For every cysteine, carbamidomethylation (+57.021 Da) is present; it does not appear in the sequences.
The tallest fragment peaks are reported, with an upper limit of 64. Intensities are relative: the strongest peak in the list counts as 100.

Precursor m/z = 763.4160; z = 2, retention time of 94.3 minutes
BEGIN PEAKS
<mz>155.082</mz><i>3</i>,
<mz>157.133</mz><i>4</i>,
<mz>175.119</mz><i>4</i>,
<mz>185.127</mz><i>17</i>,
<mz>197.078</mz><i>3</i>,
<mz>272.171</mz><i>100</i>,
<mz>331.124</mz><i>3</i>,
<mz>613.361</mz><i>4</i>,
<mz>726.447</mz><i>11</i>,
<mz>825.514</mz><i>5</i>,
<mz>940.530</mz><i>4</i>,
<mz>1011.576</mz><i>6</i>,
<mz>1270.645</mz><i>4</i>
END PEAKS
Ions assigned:
175.119  y1
272.171  y2
613.361  y5
726.447  y6
825.514  y7
940.530  y8
1011.576  y9
1270.645  y12
185.127  b2
157.133  a2
331.124  internal-AGSD
Candidate: LAAGSDADVIILDPR (prob. 0.99)
Modifications: none
Chemical formula: C66H112N18O23
Precursor error: +1.8 ppm
Explained intensity: 96%
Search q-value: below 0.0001
Neutral mass: 1524.817 Da

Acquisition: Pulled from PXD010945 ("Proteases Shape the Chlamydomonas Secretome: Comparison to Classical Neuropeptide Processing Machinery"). The specimen is from Chlamydomonas reinhardtii. Recorded for this sample: material: soluble secretome of mating gametes; extract: SDS-PAGE gel slice, tryptic digest. Protease: trypsin. What were the spectra measured on? Orbitrap Fusion.